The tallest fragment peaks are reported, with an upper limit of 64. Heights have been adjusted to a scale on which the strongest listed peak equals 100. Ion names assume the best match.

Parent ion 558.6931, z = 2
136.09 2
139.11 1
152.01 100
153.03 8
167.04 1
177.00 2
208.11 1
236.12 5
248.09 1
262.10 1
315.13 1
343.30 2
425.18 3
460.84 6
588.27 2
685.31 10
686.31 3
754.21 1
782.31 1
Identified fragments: none made
Assignment: none found

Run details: Taxonomy: Mus musculus. Experimental condition: material: endothelial cells; extract: phosphopeptide enrichment, TiO2. Data acquired on Orbitrap Fusion Lumos. Fragment m/z values are accurate only to about 0.5.